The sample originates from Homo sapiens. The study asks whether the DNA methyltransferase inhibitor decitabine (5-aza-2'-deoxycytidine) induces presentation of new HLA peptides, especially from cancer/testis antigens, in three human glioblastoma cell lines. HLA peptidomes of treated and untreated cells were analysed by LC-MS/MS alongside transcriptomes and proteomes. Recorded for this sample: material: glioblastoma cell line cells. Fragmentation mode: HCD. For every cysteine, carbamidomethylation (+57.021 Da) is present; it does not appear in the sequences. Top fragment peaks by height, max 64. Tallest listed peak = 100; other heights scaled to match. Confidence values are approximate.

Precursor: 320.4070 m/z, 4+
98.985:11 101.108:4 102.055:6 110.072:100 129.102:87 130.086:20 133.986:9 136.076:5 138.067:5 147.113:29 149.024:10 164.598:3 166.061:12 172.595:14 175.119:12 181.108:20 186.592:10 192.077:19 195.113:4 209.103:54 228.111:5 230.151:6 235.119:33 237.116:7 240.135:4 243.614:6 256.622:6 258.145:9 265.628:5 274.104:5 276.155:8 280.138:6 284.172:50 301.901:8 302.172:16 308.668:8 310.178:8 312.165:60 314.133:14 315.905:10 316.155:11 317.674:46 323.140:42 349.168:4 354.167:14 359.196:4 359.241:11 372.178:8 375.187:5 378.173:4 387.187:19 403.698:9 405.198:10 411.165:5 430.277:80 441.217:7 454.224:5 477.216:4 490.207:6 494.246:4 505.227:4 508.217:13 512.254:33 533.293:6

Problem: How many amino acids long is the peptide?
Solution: Its length is 11 residues.

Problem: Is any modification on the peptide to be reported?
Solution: No modification to report.

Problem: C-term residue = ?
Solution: Residue: lysine (K).

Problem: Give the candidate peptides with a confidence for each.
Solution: HPHTGDTKEEK
Probability: 99%

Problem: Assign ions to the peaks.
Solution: imm K = 101.108 | imm E = 102.055 | imm H = 110.072 | y1-18 = 129.102 | y1-17 = 130.086 | y1 = 147.113 | b3(2+) = 186.592 | b4-18(2+) = 228.111 | int TK = 230.151 | b2 = 235.119 | b4(2+) = 237.116 | b5-18(2+) = 256.622 | y2-18 = 258.145 | b5(2+) = 265.628 | int TGD = 274.104 | y2 = 276.155 | y5-18(2+) = 308.668 | b6-18(2+) = 314.133 | precursor-18(4+) = 315.905 | precursor-18(4+) iso1 = 316.155 | y5(2+) = 317.674 | b6(2+) = 323.140 | b3-18 = 354.167 | int TKE = 359.196 | b3 = 372.178 | y6(2+) = 375.187 | b10(3+) = 378.173 | y3-18 = 387.187 | y7(2+) = 403.698 | y3 = 405.198 | int HTGD = 411.165 | y8(2+) = 454.224 | int PHTGD = 508.217 | y4 = 533.293

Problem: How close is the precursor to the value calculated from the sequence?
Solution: By calculation the m/z is 320.4073, which means an error of -0.9 ppm.

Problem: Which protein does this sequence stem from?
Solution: Death-associated protein 1 (DAP, P51397), residues 30 to 40.

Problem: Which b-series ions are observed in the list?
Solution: b2, b3, b4, b5, b6 and b10.